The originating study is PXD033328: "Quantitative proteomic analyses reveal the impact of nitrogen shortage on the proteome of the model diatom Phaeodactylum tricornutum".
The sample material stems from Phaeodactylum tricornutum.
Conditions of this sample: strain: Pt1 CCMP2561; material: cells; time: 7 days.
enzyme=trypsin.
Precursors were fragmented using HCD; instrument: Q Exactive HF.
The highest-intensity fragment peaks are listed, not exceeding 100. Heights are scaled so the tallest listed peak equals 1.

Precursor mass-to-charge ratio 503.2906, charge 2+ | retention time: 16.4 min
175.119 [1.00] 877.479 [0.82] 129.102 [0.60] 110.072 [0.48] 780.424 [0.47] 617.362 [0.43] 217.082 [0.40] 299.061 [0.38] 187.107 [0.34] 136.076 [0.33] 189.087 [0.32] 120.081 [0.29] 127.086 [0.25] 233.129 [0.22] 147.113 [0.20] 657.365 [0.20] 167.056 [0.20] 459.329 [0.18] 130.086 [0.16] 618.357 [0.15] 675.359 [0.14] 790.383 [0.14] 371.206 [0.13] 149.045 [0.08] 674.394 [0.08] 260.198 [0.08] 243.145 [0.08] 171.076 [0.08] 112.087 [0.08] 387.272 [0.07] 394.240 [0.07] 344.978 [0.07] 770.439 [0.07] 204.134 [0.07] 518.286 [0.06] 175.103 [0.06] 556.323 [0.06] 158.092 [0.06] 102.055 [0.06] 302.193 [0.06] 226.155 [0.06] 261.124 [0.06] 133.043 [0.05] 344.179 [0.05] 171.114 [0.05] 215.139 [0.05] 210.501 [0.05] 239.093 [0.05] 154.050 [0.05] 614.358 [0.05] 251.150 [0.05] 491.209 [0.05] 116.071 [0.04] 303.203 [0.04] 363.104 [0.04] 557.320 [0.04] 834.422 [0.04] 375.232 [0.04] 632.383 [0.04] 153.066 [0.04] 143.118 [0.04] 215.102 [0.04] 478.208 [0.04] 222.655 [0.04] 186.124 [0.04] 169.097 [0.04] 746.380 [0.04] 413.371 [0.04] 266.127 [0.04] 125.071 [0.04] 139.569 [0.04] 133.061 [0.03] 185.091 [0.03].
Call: KPYTEIVR [98%]
PTMs: none
Elemental formula: C46H76N12O13
Monoisotopic mass: 1004.5655 Da
Backbone bonds with an ion: 5 of 7
Protein: ATP synthase subunit alpha, chloroplastic (atpA, A0T0F1)
Observed mass: 1004.567 Da
Annotated peaks:
ion	m/z
immonium E	102.055
immonium R-NH3	112.087
immonium Y	136.076
y1-NH3	158.092
y1	175.119
b2	226.155
TEI internal	344.179
b3-H2O	371.206
y3	387.272
y5	617.362
y6	780.424
y7	877.479